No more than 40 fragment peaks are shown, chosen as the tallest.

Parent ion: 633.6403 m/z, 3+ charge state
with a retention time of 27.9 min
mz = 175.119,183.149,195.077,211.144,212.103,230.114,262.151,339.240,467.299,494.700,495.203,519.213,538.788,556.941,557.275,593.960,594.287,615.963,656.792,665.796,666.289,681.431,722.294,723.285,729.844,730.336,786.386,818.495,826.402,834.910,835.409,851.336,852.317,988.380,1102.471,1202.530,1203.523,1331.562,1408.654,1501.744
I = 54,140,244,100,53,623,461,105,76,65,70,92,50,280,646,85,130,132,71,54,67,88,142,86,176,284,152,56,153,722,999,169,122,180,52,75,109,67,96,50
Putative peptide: TQPLKQ(deam)TIHEEGC(cam)NSR - uncertain; alternatively TQPLKQTIHEEGC(cam)N(deam)SR - outside chance; alternatively TQPLKQTIHEEGC(cam)NSR selected as M+1 - outside chance
Annotated peaks, assuming the first: 835.409 is y14²⁺; 557.275 is y14³⁺; 230.114 is b2; 262.151 is y2; 730.336 is y12²⁺; 988.380 is y8; 851.336 is y7; 826.402 is y14-H2O²⁺; 722.294 is y6; 183.149 is internal PL-CO; 1203.523 is y10 isotope; 339.240 is internal PLK; 211.144 is internal PL; 467.299 is internal QPLK; 1202.530 is y10; 495.203 is y8²⁺ isotope; 666.289 is y11²⁺; 1331.562 is y11; 494.700 is y8²⁺; 175.119 is y1; 212.103 is b2-H2O

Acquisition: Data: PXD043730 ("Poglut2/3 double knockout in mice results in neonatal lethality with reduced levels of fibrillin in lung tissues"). Sampled organism(s): Mus musculus. Enzyme used for proteolysis: trypsin. How were the spectra acquired? On Q Exactive, using HCD.